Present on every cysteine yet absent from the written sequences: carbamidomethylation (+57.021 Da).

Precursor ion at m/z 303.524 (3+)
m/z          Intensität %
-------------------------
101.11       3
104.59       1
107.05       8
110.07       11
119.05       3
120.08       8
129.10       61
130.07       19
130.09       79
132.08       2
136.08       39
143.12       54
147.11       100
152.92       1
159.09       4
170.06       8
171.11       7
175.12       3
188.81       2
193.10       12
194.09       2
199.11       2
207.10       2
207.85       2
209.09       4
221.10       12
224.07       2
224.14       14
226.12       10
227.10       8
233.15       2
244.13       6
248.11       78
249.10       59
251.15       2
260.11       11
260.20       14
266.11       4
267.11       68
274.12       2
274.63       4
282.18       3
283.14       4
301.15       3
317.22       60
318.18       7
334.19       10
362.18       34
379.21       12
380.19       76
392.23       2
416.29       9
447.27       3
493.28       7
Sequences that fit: {"EHIIVGLK": 0.99}
Formula: C42H73N11O11
Monoisotopic mass: 907.5491 Da
Bonds covered: 6 of 7
Order taken from the database: E1-H2
Peak identities: [(101.11, "imm(K)"), (110.07, "imm(H)"), (129.10, "y1-H2O"), (130.09, "y1-NH3"), (143.12, "int GL-CO"), (147.11, "y1"), (171.11, "int GL"), (249.10, "b2-H2O"), (251.15, "int HI"), (260.20, "y2"), (267.11, "b2"), (317.22, "y3"), (362.18, "b3-H2O"), (380.19, "b3"), (416.29, "y4"), (493.28, "b4")]

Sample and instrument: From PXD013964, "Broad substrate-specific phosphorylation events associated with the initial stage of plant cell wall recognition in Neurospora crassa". The sample material stems from Neurospora crassa. The peptides result from digestion with trypsin. Acquired on Q Exactive.